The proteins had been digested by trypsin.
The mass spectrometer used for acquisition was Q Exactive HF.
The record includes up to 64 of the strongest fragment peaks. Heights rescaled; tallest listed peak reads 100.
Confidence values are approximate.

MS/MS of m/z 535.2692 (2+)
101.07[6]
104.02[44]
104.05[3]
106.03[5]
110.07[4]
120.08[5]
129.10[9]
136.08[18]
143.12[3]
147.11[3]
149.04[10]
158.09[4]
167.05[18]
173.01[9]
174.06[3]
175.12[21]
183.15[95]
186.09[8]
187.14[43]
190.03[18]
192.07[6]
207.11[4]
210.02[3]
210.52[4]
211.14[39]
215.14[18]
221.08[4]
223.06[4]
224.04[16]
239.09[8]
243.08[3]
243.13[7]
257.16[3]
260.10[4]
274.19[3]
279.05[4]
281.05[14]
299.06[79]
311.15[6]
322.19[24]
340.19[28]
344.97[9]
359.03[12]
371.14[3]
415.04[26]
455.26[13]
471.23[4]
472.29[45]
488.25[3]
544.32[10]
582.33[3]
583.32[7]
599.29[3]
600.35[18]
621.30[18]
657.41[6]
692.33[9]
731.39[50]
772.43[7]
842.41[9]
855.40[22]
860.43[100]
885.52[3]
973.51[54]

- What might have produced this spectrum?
  TLYAPSDFR
How sure: 99%

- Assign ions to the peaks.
  120.08 imm(F) | 136.08 imm(Y) | 158.09 y1-NH3+ | 175.12 y1+ | 187.14 a2+ | 215.14 b2+ | 311.15 y5++ | 322.19 y2+ | 621.30 y5+ | 692.33 y6+ | 855.40 y7+

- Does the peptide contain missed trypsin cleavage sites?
  No missed sites.

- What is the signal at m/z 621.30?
  The ion y5+ accounts for m/z 621.30: the last 5 residues (PSDFR), charge 1+.

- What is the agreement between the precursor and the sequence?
  Theory gives m/z 535.2693; the error is then -0.2 ppm.

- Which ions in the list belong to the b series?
  b2.